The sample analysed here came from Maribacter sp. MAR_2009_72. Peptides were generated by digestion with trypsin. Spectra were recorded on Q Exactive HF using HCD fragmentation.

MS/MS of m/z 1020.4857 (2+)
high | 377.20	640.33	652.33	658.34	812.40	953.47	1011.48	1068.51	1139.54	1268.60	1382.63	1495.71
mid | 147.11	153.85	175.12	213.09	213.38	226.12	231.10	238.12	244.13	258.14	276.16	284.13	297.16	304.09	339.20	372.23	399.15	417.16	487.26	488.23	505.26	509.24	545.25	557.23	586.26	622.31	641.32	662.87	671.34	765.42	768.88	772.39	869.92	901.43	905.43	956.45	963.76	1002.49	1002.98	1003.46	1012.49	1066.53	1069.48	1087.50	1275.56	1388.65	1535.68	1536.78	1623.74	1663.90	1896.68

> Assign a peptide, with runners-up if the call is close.
ETADKLNEADGMIFQTEK (confidence 0.99)

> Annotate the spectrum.
147.11 (y1), 213.09 (b2-H2O), 231.10 (b2), 244.13 (int. DK), 258.14 (y2-H2O), 276.16 (y2), 284.13 (b3-H2O), 377.20 (y3), 399.15 (b4-H2O), 417.16 (b4), 487.26 (y4-H2O), 488.23 (y4-NH3), 505.26 (y4), 545.25 (b5), 640.33 (b6-H2O), 641.32 (b6-NH3), 652.33 (y5), 658.34 (b6), 765.42 (y6), 772.39 (b7), 812.40 (y14^2), 869.92 (y15^2), 901.43 (b8), 905.43 (y16^2), 953.47 (y8), 1011.48 (p-H2O^2), 1068.51 (y9), 1069.48 (b10-H2O), 1087.50 (b10), 1139.54 (y10), 1268.60 (y11), 1275.56 (b12), 1382.63 (y12), 1388.65 (b13), 1495.71 (y13), 1535.68 (b14)

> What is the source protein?
Chaperone protein DnaK (dnaK, A0A1H4QIP0, Maribacter dokdonensis), residues 525 to 542 (other genes whose proteins hold it: 1).